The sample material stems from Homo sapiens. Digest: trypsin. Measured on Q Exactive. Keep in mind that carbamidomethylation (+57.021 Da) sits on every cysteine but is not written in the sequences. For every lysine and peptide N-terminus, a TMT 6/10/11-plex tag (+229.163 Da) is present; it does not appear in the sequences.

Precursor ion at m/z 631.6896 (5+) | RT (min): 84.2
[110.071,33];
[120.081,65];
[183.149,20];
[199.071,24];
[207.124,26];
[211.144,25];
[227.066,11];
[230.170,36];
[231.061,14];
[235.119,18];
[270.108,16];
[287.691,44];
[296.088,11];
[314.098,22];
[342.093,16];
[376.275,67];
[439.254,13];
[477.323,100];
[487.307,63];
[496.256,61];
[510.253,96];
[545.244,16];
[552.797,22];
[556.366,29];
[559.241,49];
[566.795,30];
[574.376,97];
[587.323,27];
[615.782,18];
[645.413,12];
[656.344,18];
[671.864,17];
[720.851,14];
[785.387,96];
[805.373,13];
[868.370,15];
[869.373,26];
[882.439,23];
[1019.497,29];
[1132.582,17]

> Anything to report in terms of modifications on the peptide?
Yes. Mods: phosphorylation on S4 and phosphorylation on T14.

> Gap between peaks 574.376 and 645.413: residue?
The peaks are 71.037 apart, matching alanine (A) with residue mass 71.037.

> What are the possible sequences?
1. IEDS[Phospho]EPHIPLIDDT[Phospho]DAEDDAPTK | 0.99

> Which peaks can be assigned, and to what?
477.32 y2+, 574.38 y3+, 510.25 b7-H3PO4++, 785.39 b5-H3PO4+, 376.28 y1+, 559.24 b7++, 287.69 y3++, 230.17 intact tag, 110.07 immonium H, 566.80 b8-H3PO4++, 556.37 y3-H2O+, 587.32 b3+, 207.12 internal PH-CO, 211.14 internal IP, 882.44 b6-H3PO4+, 183.15 internal IP-CO, 656.34 b4-H3PO4+, 615.78 b8++, 235.12 internal PH, 671.86 b10-H3PO4++, 1132.58 b8-H3PO4+, 231.06 internal DD, 720.85 b10++, 439.25 internal PLID, 645.41 y4+

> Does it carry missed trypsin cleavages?
No site was missed.

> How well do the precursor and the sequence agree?
The deviation from the calculated m/z of 631.6890 is +1.0 ppm.

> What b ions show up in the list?
b3, b7, b8 and b10.